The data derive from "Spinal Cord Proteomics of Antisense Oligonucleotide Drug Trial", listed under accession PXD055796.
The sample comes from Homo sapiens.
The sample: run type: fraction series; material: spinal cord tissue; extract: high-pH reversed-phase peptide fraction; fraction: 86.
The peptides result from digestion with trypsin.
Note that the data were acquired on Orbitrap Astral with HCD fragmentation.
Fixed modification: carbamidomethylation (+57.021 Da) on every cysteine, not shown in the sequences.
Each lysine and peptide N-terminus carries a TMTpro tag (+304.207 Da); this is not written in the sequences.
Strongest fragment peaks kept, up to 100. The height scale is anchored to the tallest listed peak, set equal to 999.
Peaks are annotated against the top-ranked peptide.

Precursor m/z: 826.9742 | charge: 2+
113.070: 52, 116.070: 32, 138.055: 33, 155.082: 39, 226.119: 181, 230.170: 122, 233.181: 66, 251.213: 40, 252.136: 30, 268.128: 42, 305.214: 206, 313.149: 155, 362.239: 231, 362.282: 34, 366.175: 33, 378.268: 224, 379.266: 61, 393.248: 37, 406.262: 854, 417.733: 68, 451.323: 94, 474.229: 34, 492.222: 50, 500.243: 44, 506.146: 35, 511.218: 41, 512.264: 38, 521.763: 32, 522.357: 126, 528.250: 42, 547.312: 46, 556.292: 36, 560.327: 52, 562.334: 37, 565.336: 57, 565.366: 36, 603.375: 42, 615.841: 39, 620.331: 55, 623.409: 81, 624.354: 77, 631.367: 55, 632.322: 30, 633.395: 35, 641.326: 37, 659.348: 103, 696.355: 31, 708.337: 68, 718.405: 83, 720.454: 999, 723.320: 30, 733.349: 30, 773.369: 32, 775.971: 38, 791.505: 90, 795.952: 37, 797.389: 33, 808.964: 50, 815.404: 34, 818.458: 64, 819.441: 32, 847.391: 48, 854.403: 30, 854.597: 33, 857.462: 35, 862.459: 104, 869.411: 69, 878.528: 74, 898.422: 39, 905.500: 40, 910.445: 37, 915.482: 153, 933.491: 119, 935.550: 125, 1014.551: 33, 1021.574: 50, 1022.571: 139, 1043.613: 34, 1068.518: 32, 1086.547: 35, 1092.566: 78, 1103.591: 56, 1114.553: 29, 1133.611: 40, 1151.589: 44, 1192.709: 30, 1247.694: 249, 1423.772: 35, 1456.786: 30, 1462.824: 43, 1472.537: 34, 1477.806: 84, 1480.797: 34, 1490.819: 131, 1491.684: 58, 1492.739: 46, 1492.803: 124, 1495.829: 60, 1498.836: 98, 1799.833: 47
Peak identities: y1+ +K = 451.323; y2+ +A = 522.357; y3+ +T = 623.409; y4+ +P = 720.454; y5+ +A = 791.505; y6+ +S = 878.528; y7+ +G = 935.550; y8+ +S = 1022.571; y10+ +PQ = 1247.694; y10++ = 624.354; b1+ +T = 406.262; b3+ +PQ = 631.367; b4+ +S = 718.405; b6+ +GS = 862.459; b7+ +A = 933.491; y9-NH3+ = 1133.611; y10-NH3++ = 615.841; b7-H2O+ = 915.482; b9-NH3+ = 1114.553; a1+ = 378.268; a3+ = 603.375; a7+ = 905.500; p-NH3++ = 818.458; internal-PQ = 226.119; internal-PQS = 313.149; whole tag = 305.214
Top candidate: TPQSGSAPTAK
Match confidence: 99%
Modified residues: only the fixed ones
Elemental formula: C59[13C]14H123N15[15N]4O23
Theoretical neutral mass: 1651.9390 Da
Mass error: -3.1 ppm
Bonds covered: 9 of 10
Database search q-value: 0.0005
Species: Homo sapiens